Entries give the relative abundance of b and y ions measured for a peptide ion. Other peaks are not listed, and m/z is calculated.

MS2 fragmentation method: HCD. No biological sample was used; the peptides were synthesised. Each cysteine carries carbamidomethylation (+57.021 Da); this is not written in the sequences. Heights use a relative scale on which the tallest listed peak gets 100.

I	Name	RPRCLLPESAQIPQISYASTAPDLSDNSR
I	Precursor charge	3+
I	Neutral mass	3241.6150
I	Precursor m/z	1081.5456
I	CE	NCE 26
    m/z (Th)         Int.          ion
     175.119           12           y1
     254.161           20           b2
     376.194           85           y3
     511.782           33       b8(2+)
     555.298            9       b9(2+)
     654.846           30      b11(2+)
     691.337          100           y6
     711.388           67      b12(2+)
     759.914            6      b13(2+)
     823.943           16      b14(2+)
     880.485           19      b15(2+)
     903.417           34           y8
     911.434           16      y17(2+)
     924.001           17      b16(2+)
     974.454           17           y9
    1041.052           10      b18(2+)
    1067.524           31      y20(2+)
    1162.533           23          y11
    1170.610           16      b21(2+)
    1233.571           15          y12
    1276.650           42      b23(2+)
    1483.666           14          y14
    1821.861           15          y17
//

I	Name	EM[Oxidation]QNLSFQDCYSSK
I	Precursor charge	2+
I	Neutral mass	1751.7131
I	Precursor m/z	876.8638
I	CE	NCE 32
    m/z (Th)         Int.          ion
     147.113            9           y1
     234.145           18           y2
     277.085           21           b2
     321.177           33           y3
     405.144            6           b3
     484.240           23           y4
     519.187            8           b4
     632.271            7           b5
     644.271           39           y5
     719.303            2           b6
     759.298           40           y6
     812.343            1      y13(2+)
     866.371            1           b7
     887.356           30           y7
     994.430            1           b8
    1034.425           47           y8
    1121.457          100           y9
    1234.541           27          y10
    1348.584           18          y11
    1476.642            6          y12
//

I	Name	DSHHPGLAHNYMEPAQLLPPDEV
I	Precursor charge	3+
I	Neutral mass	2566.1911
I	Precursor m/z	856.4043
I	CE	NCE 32
    m/z (Th)         Int.          ion
     118.086            2           y1
     247.129            2           y2
     340.125            9           b3
     362.156            2           y3
     408.193            1       b8(2+)
     459.209           17           y4
     477.184           11           b4
     533.744            3      b10(2+)
     556.261          100           y5
     615.276            4      b11(2+)
     669.345            1           y6
     680.796            3      b12(2+)
     744.342            1           b7
     745.318           13      b13(2+)
     793.844            2      b14(2+)
     815.379            3           b8
     829.362            6      b15(2+)
     893.392           12      b16(2+)
     949.934            5      b17(2+)
     952.438            2           b9
    1006.476            1      b18(2+)
    1489.628            2          b13
//

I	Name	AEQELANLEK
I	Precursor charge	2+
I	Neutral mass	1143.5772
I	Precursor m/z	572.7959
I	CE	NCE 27
    m/z (Th)         Int.          ion
     147.113           47           y1
     201.087           65           b2
     276.155           26           y2
     329.146           17           b3
     389.239           13           y3
     458.188           23           b4
     472.756           36       y8(2+)
     503.282           43           y4
     571.272           18           b5
     574.320          100           y5
     687.404           74           y6
     816.446           95           y7
     944.505           84           y8
//

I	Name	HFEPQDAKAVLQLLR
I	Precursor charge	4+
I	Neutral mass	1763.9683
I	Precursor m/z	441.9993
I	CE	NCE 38
    m/z (Th)         Int.          ion
     175.119           86           y1
     201.147            2       y3(2+)
     285.135           84           b2
     288.203           66           y2
     377.661            3       b6(2+)
     401.287          100           y3
     413.180            3       b7(2+)
     414.177           59           b3
     511.230            4           b4
     512.746           25       b9(2+)
     529.346           53           y4
     543.310            2      y14(3+)
     562.280            7      b10(2+)
     639.289            6           b5
     642.430           15           y5
     741.498           13           y6
     754.315           21           b6
     812.535           23           y7
     825.353           39           b7
     953.448            3           b8
//